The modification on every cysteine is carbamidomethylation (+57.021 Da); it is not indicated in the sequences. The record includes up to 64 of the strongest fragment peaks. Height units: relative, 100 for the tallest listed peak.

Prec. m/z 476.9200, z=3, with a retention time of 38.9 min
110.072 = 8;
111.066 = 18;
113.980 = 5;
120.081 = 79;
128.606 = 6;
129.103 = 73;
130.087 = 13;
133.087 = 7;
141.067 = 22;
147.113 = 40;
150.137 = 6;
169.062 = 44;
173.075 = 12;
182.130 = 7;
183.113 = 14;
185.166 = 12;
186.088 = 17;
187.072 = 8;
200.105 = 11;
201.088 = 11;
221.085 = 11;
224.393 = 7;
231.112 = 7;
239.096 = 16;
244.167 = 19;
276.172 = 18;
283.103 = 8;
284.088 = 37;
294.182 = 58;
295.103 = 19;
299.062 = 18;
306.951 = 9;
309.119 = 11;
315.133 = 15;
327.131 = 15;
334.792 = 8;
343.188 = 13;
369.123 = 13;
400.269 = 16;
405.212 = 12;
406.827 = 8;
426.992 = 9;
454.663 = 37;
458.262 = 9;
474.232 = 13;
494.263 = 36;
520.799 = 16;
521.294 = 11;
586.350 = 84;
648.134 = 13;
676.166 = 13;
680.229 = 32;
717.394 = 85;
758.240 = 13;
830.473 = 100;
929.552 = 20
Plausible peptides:
  ANDAQVLMWRPK 99%
Modified residues: none; Chemical formula: C63H101N19O17S; Monoisotopic mass: 1427.7344 Da; Mass error: +2.7 ppm; Order not fixed by the main ion series: A1-N2, D3-Q5
Peak labels:
y1: 147.113
y2: 244.167
y3: 400.269
y4: 586.350
y5: 717.394
y6: 830.473
y7: 929.552
b2: 186.088
y1-H2O: 129.103
y1-NH3: 130.087
y8-NH3^2: 520.799
b2-NH3: 169.062
b3-H2O: 283.103
b3-NH3: 284.088
DA internal: 187.072
AQ internal: 200.105
DAQ internal: 315.133
WR internal: 343.188
MWR internal: 474.232

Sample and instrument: The biological material was derived from Homo sapiens. Note that fragmentation was by HCD.